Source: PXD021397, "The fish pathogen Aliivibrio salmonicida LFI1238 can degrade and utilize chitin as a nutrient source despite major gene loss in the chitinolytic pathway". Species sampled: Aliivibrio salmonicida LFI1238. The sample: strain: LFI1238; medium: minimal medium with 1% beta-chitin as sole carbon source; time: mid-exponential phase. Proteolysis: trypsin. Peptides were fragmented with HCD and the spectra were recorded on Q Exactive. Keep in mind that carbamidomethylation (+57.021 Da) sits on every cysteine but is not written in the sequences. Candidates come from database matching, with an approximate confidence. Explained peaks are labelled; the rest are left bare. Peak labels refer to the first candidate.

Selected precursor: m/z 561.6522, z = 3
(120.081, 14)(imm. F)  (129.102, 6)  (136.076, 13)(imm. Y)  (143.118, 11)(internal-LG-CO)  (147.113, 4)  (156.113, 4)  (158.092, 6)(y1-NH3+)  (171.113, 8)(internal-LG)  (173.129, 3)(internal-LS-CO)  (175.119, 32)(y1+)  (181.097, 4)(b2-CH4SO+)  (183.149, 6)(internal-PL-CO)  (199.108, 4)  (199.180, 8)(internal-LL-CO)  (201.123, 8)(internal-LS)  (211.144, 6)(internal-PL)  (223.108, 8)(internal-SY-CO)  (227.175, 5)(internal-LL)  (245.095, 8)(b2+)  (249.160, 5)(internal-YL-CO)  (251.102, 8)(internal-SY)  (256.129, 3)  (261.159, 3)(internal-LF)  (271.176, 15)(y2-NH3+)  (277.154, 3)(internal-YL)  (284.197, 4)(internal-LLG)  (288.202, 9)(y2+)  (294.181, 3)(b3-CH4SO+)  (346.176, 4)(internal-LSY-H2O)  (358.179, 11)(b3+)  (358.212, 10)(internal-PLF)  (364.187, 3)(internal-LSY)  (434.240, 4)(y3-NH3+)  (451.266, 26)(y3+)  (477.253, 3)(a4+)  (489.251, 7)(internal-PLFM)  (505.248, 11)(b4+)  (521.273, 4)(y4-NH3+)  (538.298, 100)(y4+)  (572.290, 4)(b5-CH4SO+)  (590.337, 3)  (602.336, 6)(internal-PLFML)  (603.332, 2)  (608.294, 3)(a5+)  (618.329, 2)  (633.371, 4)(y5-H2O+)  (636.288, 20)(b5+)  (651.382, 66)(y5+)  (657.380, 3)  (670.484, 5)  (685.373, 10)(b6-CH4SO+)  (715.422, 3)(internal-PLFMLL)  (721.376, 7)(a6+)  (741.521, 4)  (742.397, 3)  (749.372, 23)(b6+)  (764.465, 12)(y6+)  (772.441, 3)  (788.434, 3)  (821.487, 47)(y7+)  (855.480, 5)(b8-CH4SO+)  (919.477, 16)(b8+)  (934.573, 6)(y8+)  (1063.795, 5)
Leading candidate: M[Oxidation]PLFMLLGLLSYLR, 99%
Molecular formula: C80H131N17O18S2
Monoisotopic mass: 1681.9299 Da
Cleavages seen: 12 of 13
Taxon: Aliivibrio salmonicida
Precursor neutral mass: 1681.935 Da